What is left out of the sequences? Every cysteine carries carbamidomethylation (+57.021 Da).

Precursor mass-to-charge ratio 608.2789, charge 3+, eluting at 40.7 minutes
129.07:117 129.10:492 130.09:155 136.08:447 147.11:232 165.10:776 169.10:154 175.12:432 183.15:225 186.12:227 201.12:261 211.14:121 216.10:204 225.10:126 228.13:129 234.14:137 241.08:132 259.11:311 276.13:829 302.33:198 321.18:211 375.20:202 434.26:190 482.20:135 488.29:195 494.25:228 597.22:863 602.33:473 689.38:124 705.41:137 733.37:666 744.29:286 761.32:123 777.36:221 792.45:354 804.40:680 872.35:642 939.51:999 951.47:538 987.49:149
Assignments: 175.12 y(1)+; 375.20 y(3)+; 488.29 y(4)+; 602.33 y(5)+; 733.37 y(6)+; 804.40 y(7)+; 951.47 y(8)+; 225.10 b(2)+; 482.20 b(4)+; 597.22 b(5)+; 744.29 b(6)+; 872.35 b(7)+
Sequence: HSQEDFQFAMNLAER
Certainty: 0.99
Formula: C78H115N23O26S | Error: +2.4 ppm | Stretches of unproven order: H1-S2, Q3-E4, A13-E14

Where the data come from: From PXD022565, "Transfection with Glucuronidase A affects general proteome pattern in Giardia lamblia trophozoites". The sample analysed here came from Giardia duodenalis assemblage B. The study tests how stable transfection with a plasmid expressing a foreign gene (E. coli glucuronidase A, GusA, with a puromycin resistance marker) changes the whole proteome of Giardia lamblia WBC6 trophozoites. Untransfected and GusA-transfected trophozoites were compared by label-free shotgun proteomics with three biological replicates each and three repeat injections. Conditions of this sample: strain: WBC6; material: trophozoites; genotype: wild type (untransfected); medium: modified TYI-S-33. Digestion protease: trypsin. Acquisition details: instrument Q Exactive HF, fragmentation HCD.